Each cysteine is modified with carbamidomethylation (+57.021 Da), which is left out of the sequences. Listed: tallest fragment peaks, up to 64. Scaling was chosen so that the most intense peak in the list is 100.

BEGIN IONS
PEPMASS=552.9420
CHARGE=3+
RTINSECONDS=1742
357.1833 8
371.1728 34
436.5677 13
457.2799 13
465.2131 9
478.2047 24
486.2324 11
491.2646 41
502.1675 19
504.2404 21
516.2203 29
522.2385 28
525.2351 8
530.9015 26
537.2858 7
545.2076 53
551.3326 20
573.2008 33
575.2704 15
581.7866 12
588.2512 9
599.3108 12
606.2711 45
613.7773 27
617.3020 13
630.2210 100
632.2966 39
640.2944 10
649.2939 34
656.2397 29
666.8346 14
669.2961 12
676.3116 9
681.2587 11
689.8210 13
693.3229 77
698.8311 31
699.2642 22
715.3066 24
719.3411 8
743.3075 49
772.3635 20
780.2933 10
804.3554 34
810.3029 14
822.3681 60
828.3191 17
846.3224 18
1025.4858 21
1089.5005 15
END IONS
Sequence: LFVAHDM[Oxidation]DLIDHSK (confidence 90%)
Modified residues: oxidation on M7 | Molecular formula: C73H113N19O23S | Precursor error: +3.9 ppm | Intensity explained: 17% | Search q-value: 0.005 | Neutral mass: 1655.804 Da | Order not fixed by the main ion series: D6-L9, D11-K14
Peaks accounted for: y4 at 486.2324 | y5 at 599.3108 | y10^2+ at 613.7773 | y11-H2O^2+ at 640.2944 | y11^2+ at 649.2939 | y12-CH4SO^2+ at 666.8346 | y12-H2O^2+ at 689.8210 | y12^2+ at 698.8311 | y13^2+ at 772.3635 | y9-CH4SO at 1025.4858 | y9 at 1089.5005

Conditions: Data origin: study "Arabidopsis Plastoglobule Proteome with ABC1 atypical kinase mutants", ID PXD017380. Derived from Arabidopsis thaliana. Sample details: strain: Col-0; time: 2.5 weeks growth; medium: soil, 16 hour photoperiod. Cleavage enzyme: trypsin. Measured on Q Exactive.